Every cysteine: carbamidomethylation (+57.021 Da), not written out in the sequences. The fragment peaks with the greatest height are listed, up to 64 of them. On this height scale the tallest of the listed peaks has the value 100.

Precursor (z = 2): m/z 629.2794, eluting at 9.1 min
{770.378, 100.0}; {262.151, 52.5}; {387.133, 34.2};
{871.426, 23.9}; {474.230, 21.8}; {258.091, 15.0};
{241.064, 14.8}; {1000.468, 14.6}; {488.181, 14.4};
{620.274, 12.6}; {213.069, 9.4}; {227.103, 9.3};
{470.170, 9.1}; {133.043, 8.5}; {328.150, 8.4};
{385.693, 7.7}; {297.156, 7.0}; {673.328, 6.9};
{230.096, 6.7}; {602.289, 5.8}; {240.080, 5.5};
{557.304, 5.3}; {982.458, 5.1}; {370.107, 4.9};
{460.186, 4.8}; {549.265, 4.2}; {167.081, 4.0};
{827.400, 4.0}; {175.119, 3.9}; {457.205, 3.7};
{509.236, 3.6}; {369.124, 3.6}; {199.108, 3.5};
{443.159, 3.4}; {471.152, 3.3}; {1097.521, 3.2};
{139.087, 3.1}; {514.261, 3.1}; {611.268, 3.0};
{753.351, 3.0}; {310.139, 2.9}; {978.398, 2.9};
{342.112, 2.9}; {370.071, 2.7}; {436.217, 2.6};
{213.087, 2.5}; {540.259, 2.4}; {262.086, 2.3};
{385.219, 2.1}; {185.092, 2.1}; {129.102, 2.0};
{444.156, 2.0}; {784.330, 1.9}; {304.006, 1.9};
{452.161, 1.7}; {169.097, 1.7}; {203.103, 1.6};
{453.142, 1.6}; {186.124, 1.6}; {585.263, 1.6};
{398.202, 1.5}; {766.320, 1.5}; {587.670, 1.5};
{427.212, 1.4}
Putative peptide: CPETPAQPDSR - 99%
Mods: only the fixed ones
Chemical formula: C50H80N16O20S
Calculated monoisotopic mass: 1256.5456 Da
Matched intensity: 84%
Bond coverage: 9 of 10
Taxon: Homo sapiens
Order taken from the database: P8-D9
Assignments: a1 133.043, int. PA 169.097, y1 175.119, int. PD-CO 185.092, int. TP 199.108, int. PD 213.087, int. PE 227.103, a2 230.096, b2-H2O 240.080, b2 258.091, y2 262.151, int. PAQ 297.156, int. PET-H2O 310.139, int. PET 328.150, b3-H2O 369.124, y7(2+) 385.693, b3 387.133, int. TPAQ 398.202, y8-H2O(2+) 427.212, y8(2+) 436.217, y4-NH3 457.205, a4 460.186, b4-H2O 470.170, y4 474.230, b4 488.181, int. PAQPD 509.236, y10-H2O(2+) 540.259, y10(2+) 549.265, y5-NH3 585.263, y5 602.289, parent-H2O(2+) 620.274, y6 673.328, y7-NH3 753.351, b7-H2O 766.320, y7 770.378, b7 784.330, y8 871.426, b9-H2O 978.398, y9-H2O 982.458, y9 1000.468, y10 1097.521

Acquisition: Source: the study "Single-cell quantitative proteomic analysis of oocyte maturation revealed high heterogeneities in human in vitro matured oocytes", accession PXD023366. The specimen is from Homo sapiens. Experimental condition: material: oocyte (single cell); time: metaphase II; treatment: in vitro maturation. Proteins were cut into peptides with trypsin. Instrument used: Q Exactive HF. Fragmentation used: HCD.